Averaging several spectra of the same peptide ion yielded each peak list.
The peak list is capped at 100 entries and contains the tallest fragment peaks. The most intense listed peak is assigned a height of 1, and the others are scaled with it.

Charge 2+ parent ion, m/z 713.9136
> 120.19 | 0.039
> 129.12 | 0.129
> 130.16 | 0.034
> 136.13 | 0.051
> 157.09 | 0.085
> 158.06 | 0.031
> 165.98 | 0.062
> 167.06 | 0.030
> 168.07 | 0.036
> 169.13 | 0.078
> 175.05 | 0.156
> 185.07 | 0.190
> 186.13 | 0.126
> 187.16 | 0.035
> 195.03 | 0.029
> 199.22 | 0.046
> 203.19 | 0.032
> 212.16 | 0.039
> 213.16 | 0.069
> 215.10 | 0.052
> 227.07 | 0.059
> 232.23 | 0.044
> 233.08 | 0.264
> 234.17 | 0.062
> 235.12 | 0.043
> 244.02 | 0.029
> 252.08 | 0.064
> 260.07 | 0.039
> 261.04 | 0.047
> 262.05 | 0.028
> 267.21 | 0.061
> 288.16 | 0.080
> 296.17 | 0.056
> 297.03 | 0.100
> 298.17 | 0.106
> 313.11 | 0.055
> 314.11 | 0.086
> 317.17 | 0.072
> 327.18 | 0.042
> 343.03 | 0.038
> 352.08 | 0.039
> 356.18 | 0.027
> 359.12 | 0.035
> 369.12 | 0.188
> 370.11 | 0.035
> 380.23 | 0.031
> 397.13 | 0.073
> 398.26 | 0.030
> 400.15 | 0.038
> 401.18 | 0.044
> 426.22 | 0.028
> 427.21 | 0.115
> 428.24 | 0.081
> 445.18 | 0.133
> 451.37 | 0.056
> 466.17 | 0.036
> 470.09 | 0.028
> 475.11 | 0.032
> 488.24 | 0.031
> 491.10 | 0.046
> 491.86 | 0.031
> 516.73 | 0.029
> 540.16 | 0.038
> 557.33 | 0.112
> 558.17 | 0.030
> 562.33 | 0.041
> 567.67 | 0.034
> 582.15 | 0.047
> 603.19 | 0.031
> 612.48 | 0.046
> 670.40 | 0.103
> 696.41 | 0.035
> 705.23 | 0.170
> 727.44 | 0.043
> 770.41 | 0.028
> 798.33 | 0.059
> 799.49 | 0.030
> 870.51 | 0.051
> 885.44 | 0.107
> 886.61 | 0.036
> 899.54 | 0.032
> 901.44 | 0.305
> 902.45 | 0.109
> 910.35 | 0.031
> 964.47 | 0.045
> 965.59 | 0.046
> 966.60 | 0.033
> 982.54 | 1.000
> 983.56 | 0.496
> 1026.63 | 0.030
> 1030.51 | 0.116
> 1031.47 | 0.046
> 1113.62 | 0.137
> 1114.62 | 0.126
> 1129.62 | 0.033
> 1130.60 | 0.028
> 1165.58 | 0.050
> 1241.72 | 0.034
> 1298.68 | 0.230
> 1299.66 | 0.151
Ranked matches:
- KGQMPSQIGVLLR, probability 0.99
PTMs: none
Elemental formula: C62H111N19O17S
Calculated mass: 1425.8126 Da
Species: Zea mays
Interpreted peaks: {"y1-18": 157.09, "b2-18": 168.07, "b2-17": 169.13, "y1": 175.05, "y2": 288.16, "b3-18": 296.17, "b3-17": 297.03, "b3": 314.11, "y3": 401.18, "b4-18": 427.21, "b4": 445.18, "y5": 557.33, "y5 isotope": 558.17, "y6": 670.40, "b8": 870.51, "y8": 885.44, "y8 isotope": 886.61, "b9-17": 910.35, "y9-18": 964.47, "y9-17": 965.59, "y9-17 isotope": 966.60, "y9": 982.54, "y9 isotope": 983.56, "b10": 1026.63, "y10": 1113.62, "y11": 1241.72, "y12": 1298.68, "y12 isotope": 1299.66}

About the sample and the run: The sample was taken from Zea mays. Fragmentation | HCD. Low-resolution MS/MS; allow 0.5 m/z on fragment masses.